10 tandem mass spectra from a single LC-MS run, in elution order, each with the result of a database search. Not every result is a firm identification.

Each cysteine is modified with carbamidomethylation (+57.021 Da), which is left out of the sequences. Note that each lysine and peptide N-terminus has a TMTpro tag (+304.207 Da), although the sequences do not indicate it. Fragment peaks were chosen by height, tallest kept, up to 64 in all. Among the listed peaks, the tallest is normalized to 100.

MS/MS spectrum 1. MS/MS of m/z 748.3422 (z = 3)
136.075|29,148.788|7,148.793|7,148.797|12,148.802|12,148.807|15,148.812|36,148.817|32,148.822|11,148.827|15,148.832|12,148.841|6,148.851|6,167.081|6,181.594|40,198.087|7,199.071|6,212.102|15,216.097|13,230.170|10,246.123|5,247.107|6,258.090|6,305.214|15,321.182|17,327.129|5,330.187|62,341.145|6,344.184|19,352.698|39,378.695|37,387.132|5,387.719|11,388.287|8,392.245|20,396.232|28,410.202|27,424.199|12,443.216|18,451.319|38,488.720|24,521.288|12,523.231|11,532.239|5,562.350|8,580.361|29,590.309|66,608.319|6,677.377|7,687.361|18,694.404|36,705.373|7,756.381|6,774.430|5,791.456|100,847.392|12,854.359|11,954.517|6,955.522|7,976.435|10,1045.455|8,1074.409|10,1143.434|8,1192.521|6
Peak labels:
y1 +K: 451.319
y2 +E: 580.361
y3 +N: 694.404
y4 +P: 791.456
y4++: 396.232
y5 +Y: 954.517
b1 +S: 392.245
b2 +E: 521.288
b6: 1074.409
y2-H2O: 562.350
y3-NH3: 677.377
y4-NH3: 774.430
y4-NH3++: 387.719
b3-H3PO4: 590.309
b4-H3PO4: 687.361
b5-H3PO4: 847.392
b6-H3PO4: 976.435
b7-H2O: 1143.434
SQ-H2O internal: 198.087
PN internal: 212.102
SQ internal: 216.097
PC internal: 258.090
PNE internal: 341.145
PCE internal: 387.132
imm. Y: 136.075
tag ion: 305.214
y5 13C: 955.522
Candidates:
#1 SES(+79.97)PCESQYPNEK [0.99]
Precursor error: -2.8 ppm
From protein: THO complex subunit 2 (Thoc2, B1AZI6)

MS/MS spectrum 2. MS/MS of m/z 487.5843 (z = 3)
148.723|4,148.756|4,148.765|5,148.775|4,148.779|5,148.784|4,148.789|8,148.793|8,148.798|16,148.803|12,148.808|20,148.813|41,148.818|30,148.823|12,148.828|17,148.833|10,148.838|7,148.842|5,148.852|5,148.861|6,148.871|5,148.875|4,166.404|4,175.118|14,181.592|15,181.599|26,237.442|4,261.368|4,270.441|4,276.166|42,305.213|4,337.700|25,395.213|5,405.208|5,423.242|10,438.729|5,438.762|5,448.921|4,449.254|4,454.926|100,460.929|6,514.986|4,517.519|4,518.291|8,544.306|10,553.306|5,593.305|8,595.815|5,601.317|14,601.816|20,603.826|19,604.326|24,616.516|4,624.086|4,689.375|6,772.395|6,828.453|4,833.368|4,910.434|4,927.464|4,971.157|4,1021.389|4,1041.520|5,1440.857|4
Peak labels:
y1 +R: 175.118
y2 +T: 276.166
y3 +E: 405.208
y4 +L: 518.291
y5++ +R: 337.700
y6++ +D: 395.213
y7++ +S: 438.729
y6-NH3: 772.395
b4-H3PO4: 689.375
b5-H3PO4++: 423.242
b7-H3PO4++: 544.306
p-H3PO4+++: 454.926
tag ion: 305.213
Candidates:
#1 LS(+79.97)SDRLETR [0.75]
#2 LSS(+79.97)DRLETR [0.20]
Localization is not certain.
From protein: Unconventional myosin-XVIIIa (Myo18a, Q9JMH9)

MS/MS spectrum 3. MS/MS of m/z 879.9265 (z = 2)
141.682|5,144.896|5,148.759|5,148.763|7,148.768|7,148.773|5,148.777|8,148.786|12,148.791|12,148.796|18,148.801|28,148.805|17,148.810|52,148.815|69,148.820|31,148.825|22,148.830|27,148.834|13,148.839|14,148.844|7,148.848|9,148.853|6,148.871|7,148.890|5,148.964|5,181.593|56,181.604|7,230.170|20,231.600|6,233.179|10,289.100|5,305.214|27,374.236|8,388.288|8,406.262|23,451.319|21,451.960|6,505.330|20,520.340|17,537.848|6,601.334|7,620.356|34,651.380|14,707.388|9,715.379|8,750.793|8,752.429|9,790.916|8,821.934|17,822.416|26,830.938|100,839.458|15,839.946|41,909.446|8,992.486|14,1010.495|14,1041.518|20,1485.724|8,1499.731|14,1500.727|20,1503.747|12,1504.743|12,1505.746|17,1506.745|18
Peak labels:
y1 +K: 451.319
b1 +T: 406.262
b2 +V: 505.330
b3 +D: 620.356
b4 +S: 707.388
b5 +D: 822.416
b6 +S: 909.446
b7 +T: 1010.495
y2-H3PO4: 520.340
y3-H3PO4: 651.380
y4-H3PO4: 752.429
y5-H3PO4: 839.458
y7-H3PO4: 1041.518
b7-H2O: 992.486
p-H3PO4++: 830.938
tag ion: 305.214
Candidates:
#1 TVDSDSTMS(+79.97)K [0.99]
Precursor error: -1.1 ppm

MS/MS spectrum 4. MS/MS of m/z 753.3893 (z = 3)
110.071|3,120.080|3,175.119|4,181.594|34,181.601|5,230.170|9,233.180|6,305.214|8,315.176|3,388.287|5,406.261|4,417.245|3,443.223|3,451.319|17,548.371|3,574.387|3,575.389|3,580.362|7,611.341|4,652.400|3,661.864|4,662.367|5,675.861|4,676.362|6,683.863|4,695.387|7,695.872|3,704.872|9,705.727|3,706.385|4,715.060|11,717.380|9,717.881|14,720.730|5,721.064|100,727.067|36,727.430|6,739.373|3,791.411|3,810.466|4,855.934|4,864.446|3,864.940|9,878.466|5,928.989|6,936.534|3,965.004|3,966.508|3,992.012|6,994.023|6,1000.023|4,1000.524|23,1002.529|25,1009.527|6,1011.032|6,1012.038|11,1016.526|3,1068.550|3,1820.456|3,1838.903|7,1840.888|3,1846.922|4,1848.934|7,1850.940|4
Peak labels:
y1 +K: 451.319
y2 +E: 580.362
y3 +F: 727.430
b1 +T: 406.261
b4 +TST: 695.387
b6 +LQ: 936.534
b8++ +RE: 611.341
b9++ +E: 675.861
y4-H3PO4: 810.466
y6-H3PO4: 1068.550
b10-H3PO4++: 717.380
p-H3PO4+++: 720.730
imm. F: 120.080
tag ion: 305.214
b9++ 13C: 676.362
b10-H3PO4++ 13C: 717.881
Candidates:
#1 TTSTLQREET(+79.97)FEK [0.90]
Precursor error: -1.2 ppm
From protein: Myomesin-1 (Myom1, Q62234)

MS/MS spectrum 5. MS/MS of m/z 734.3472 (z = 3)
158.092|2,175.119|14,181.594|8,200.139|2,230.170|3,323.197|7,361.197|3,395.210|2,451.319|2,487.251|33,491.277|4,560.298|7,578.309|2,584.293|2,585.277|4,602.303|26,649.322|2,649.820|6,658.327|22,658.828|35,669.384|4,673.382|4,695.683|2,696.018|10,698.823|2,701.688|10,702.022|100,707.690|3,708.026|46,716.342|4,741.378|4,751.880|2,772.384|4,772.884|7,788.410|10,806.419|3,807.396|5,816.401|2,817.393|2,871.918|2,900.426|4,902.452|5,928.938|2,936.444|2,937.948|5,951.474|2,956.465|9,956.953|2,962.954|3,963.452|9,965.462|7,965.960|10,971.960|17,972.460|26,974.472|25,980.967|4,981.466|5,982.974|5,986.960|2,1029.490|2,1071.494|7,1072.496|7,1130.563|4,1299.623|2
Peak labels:
y1 +R: 175.119
y2 +W: 361.197
y5 +PGS: 602.303
y8++ +SQR: 487.251
y11++ +NLD: 658.327
y13++ +LD: 772.384
b2 +GE: 491.277
y1-NH3: 158.092
y5-H2O: 584.293
y5-NH3: 585.277
y6-NH3: 741.378
y8-NH3: 956.465
y9-NH3: 1071.494
y11-H2O++: 649.322
y11-NH3++: 649.820
b3-H3PO4: 560.298
b4-H3PO4: 673.382
b5-H3PO4: 788.410
b6-H3PO4: 902.452
b8-H3PO4: 1130.563
p-H3PO4+++: 701.688
y11++ 13C: 658.828
y13++ 13C: 772.884
y9-NH3 13C: 1072.496
Candidates:
#1 GES(+79.97)LDNLDSQRPGSWR [0.99]
Precursor error: -1.7 ppm
From protein: LIM domain only 7 (Lmo7, A0AAQ4VMW3)

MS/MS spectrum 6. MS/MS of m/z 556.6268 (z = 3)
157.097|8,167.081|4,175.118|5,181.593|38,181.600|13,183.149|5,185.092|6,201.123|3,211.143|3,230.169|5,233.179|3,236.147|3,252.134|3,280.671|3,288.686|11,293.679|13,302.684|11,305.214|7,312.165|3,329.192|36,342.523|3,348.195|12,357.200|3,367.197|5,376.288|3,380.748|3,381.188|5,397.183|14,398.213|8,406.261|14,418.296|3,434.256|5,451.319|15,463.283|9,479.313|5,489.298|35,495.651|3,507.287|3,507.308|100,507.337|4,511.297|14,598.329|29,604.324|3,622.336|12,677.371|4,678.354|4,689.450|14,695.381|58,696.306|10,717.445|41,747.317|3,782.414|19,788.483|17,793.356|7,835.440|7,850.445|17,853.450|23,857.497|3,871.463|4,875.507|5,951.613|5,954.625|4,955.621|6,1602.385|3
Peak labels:
y1 +R: 175.118
y3 +PG: 329.192
y6 +SLS(+79.97): 696.306
y7 +P: 793.356
y7++: 397.183
b1 +T: 406.261
b2 +T: 507.308
b4 +PL: 717.445
b5 +A: 788.483
b6 +S: 875.507
y3-NH3: 312.165
y4-H3PO4: 398.213
y5-H3PO4: 511.297
y6-H3PO4: 598.329
y7-H3PO4: 695.381
y7-H3PO4++: 348.195
y8-H3PO4: 782.414
y9-H3PO4: 853.450
b2-H2O: 489.298
b6-H2O: 857.497
a2: 479.313
a4: 689.450
SP-CO internal: 157.097
SP-H2O internal: 167.081
PL-CO internal: 183.149
SP internal: 185.092
SL internal: 201.123
PL internal: 211.143
tag ion: 305.214
Candidates:
#1 TTPLASPSLS(+79.97)PGR [0.98]
Precursor error: -1.8 ppm
From protein: Protein ELYS (Ahctf1, Q8CJF7)

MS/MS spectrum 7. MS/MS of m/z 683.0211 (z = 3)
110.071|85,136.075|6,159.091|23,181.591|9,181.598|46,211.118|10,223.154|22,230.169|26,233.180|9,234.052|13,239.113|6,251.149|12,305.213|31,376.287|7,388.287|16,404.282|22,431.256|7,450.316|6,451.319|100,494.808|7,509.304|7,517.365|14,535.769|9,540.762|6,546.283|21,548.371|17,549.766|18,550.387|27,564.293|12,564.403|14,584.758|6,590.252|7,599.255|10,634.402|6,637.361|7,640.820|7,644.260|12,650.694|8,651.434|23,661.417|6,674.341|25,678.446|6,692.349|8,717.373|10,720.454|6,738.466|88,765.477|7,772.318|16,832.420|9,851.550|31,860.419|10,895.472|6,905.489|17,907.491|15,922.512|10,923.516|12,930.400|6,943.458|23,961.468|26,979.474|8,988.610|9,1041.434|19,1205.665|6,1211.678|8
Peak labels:
y1 +K: 451.319
y2 +V: 550.387
y3 +T: 651.434
y4 +S: 738.466
y5 +I: 851.550
y6 +H: 988.610
y6++: 494.808
b3 +GS(+79.97)D: 644.260
b4 +Q: 772.318
y3-NH3: 634.402
y4-H2O: 720.454
b2-H3PO4: 431.256
b3-H3PO4: 546.283
b4-H3PO4: 674.341
b5-H3PO4: 860.419
b6-H3PO4: 961.468
b6-H2O: 1041.434
b7-H3PO4++: 549.766
TH-CO internal: 211.118
HI-CO internal: 223.154
TH internal: 239.113
HI internal: 251.149
imm. H: 110.071
imm. W: 159.091
tag ion: 305.213
Candidates:
#1 GS(+79.97)DQWTHISTVK [0.99]
Precursor error: -0.9 ppm
From protein: Titin (Ttn, A2ASS6)

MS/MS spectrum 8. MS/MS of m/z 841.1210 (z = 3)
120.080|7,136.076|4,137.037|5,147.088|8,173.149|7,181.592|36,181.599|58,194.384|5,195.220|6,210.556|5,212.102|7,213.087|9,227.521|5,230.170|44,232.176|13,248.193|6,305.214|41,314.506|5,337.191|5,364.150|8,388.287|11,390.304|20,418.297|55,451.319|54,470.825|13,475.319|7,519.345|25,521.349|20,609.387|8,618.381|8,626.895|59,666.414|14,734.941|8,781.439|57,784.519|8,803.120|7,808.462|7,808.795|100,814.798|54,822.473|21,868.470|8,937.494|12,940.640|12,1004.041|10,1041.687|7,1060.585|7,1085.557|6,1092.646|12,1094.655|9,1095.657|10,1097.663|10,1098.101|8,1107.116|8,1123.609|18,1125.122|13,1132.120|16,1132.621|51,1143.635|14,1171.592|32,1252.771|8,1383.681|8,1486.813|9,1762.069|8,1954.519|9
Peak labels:
y1 +K: 451.319
y3 +GK: 940.640
y3++: 470.825
y4 +T: 1041.687
y4++: 521.349
y6++ +PN: 626.895
b1 +L: 418.297
b2 +T: 519.345
b3 +F: 666.414
b4 +D: 781.439
b5 +S: 868.470
y6-NH3++: 618.381
y8-H3PO4++: 734.941
b6-H2O: 937.494
b8-H3PO4: 1171.592
a1: 390.304
p-H3PO4+++: 808.462
TFD internal: 364.150
imm. F: 120.080
tag ion: 305.214
Candidates:
#1 LTFDSSFS(+79.97)PNTGKK [0.90]
#2 LTFDSS(+79.97)FSPNTGKK [0.05]
Localization is not certain.
Precursor error: -1.4 ppm
From protein: Non-selective voltage-gated ion channel VDAC1 (Vdac1, Q60932)

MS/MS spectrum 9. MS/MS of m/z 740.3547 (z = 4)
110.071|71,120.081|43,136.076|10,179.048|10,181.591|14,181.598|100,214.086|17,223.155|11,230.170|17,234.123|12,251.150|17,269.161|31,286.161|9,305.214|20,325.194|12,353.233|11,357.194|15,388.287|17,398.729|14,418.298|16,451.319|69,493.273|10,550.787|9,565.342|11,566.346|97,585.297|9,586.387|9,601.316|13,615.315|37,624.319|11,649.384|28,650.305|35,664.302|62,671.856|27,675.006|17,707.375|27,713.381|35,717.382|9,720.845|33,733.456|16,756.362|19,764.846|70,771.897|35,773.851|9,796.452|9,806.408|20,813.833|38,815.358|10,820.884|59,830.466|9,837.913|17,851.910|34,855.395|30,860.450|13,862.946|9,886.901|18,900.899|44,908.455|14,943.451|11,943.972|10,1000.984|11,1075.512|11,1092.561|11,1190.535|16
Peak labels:
y1 +K: 451.319
y2 +D: 566.346
y3 +M(+15.99): 713.381
y3++: 357.194
y4 +F: 860.450
b5: 815.358
b7 +LF: 1075.512
b8 +D: 1190.535
b9++ +H: 664.302
b10++ +I: 720.845
b11++ +A: 756.362
b12++ +E: 820.884
b13++ +C: 900.899
y3-CH4SO: 649.384
y3-CH4SO++: 325.194
y4-CH4SO: 796.452
b5-H3PO4: 717.382
b6-H3PO4: 830.466
b8-H3PO4: 1092.561
b9-H3PO4++: 615.315
b10-H3PO4++: 671.856
b11-H3PO4++: 707.375
b12-H3PO4++: 771.897
b13-H3PO4++: 851.910
b14-H3PO4++: 908.455
b15-H3PO4++: 943.972
b16-H3PO4++: 1000.984
HI-CO internal: 223.155
HI internal: 251.150
imm. H: 110.071
imm. F: 120.081
tag ion: 305.214
Candidates:
#1 GSGT(+79.97)QLFDHIAECLANFM(+15.99)DK [0.55]
#2 GS(+79.97)GTQLFDHIAECLANFM(+15.99)DK [0.45]
Localization is not certain.
From protein: Hexokinase-2 (Hk2, O08528)

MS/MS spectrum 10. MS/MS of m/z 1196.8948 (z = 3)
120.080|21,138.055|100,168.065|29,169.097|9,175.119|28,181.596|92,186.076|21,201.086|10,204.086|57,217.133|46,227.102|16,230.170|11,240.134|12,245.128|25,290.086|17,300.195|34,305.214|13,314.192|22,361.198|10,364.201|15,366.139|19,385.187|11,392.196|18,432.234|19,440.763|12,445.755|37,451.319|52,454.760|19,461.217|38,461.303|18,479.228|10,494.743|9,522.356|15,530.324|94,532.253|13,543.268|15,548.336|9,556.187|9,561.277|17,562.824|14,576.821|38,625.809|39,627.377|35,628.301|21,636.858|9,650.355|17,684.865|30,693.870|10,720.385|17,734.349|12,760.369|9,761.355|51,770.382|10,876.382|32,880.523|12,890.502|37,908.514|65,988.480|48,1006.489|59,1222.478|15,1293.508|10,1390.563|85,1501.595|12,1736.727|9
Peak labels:
y1 +R: 175.119
y2 +W: 361.198
y3 +A: 432.234
y4 +E: 561.277
y6 +AE: 761.355
y7 +D: 876.382
y10 +ACD: 1222.478
y11 +A: 1293.508
y12 +P: 1390.563
y15 +AFQ: 1736.727
b2 +GV: 461.303
b3 +S(+79.97): 628.301
b7: 1006.489
y4-H2O: 543.268
y13-NH3: 1501.595
b3-H3PO4: 530.324
b4-H3PO4: 627.377
b7-H3PO4: 908.514
b7-H2O: 988.480
PAA internal: 240.134
PFF internal: 392.196
SPFF internal: 479.228
imm. F: 120.080
tag ion: 305.214
Candidates:
#1 GVS(+79.97)PPPSPFFSAILAAFQPAACDDAEEAWR [0.90]
Precursor error: -3.7 ppm
From protein: Protein furry homolog (Fry, E9Q8I9)

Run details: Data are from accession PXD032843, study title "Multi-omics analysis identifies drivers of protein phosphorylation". The origin of the sample is Mus musculus. The study asks which genetic factors drive protein phosphorylation across genetically diverse mice. Heart, kidney and liver from one male and one female mouse of each of 58 Collaborative Cross strains were profiled for proteins, phosphopeptides and transcripts. Phosphorylation QTL were mapped and mediation analysis identified kinases and other regulators. Each run is a TMT multiplex of many mice. Peptides were generated by digestion with trypsin. Frag. method: HCD.